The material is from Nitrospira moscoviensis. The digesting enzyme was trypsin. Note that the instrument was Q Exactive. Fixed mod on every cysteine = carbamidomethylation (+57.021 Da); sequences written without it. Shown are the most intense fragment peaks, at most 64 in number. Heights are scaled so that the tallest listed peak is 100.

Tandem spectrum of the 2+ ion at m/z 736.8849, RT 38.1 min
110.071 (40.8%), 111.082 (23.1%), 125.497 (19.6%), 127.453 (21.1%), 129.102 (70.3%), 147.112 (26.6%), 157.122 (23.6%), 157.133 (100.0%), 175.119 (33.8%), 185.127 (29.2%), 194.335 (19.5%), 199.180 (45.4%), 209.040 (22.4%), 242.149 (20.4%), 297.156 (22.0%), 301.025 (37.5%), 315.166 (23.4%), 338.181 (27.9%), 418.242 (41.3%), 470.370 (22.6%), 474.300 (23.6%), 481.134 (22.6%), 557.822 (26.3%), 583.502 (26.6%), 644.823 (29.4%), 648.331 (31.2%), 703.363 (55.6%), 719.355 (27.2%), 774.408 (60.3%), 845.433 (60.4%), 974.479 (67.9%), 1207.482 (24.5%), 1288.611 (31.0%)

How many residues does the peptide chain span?
Length: 15 residues.

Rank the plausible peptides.
1) ALGGSLEAAGIDRDK	0.99

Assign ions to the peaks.
y1-H2O	129.102
y1	147.112
a2	157.133
b2	185.127
b3	242.149
internal LGGS	315.166
y3	418.242
y13++	644.823
y6	703.363
y7	774.408
y8	845.433
y9	974.479

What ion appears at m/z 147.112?
The annotation at m/z 147.112 is y1, which stands for the last residue (K), charge 1+.

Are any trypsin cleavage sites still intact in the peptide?
Yes, 1: after R13.

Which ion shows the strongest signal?
For m/z 157.133, the assignment is a2: the first 2 residues (AL), charge 1+, minus CO.